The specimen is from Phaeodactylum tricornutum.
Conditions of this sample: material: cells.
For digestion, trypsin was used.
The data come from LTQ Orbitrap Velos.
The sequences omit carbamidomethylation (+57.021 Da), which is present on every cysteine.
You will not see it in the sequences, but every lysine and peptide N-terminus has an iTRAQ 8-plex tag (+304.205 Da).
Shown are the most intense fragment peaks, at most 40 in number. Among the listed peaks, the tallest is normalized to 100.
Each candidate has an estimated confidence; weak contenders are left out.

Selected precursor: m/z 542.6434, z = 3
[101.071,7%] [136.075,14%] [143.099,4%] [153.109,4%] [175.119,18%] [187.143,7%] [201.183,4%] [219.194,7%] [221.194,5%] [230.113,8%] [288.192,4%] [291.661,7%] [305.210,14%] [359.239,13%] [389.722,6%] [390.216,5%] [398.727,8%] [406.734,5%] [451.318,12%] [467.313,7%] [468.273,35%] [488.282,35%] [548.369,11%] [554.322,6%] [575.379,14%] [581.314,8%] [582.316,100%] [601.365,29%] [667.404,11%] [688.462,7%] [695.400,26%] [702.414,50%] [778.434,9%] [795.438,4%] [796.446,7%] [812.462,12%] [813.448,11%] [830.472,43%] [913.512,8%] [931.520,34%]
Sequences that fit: {"YNITQTIEAIR": "99%"}
Modified residues: only the fixed ones; Formula: C65[13C]7H120N19[15N]O22; Monoisotopic mass: 1624.9091 Da; Precursor error: -0.5 ppm; Bonds covered: 9 of 10; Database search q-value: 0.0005; Organism: Phaeodactylum tricornutum; Measured neutral mass: 1624.908 Da; Order not fixed by the main ion series: A9-I10
Identified fragments:
175.119  y1 +R
359.239  y3 +AI
488.282  y4 +E
601.365  y5 +I
702.414  y6 +T
830.472  y7 +Q
931.520  y8 +T
468.273  b1 +Y
582.316  b2 +N
695.400  b3 +I
796.446  b4 +T
812.462  y7-18
813.448  y7-17
406.734  y7-18^2
913.512  y8-18
778.434  b4-18
554.322  a2
667.404  a3
230.113  int(TQ)
101.071  imm(Q)
136.075  imm(Y)
305.210  intact tag